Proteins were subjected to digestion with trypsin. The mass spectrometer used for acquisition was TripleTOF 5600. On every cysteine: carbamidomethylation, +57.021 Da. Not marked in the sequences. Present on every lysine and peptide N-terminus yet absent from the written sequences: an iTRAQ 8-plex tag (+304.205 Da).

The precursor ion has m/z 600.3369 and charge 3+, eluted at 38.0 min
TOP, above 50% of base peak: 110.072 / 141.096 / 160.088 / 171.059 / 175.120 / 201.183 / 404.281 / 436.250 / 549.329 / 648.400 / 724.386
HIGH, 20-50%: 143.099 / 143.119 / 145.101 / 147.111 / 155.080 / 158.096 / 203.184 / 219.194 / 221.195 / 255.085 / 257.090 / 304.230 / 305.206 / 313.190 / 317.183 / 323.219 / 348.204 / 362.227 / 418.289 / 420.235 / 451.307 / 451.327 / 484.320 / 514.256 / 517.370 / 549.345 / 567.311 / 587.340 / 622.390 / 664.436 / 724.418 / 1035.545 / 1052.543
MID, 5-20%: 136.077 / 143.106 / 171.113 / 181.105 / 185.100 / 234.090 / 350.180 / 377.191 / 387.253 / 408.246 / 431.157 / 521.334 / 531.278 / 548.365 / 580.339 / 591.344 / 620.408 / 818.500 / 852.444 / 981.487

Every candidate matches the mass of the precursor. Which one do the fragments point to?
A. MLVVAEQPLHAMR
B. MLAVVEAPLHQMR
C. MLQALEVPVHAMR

A - MLVVAEQPLHAMR. Matched b and y fragment ions: 11 for A, 6 for B and 5 for C.

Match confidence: fairly high, 90%
Ion assignments:
648.400 b3
436.250 b1
724.386 y6
110.072 H immonium
175.120 y1
549.345 b2
1052.543 y9
514.256 y4
981.487 y8
620.408 a3
852.444 y7
818.500 b5
377.191 y3
521.334 a2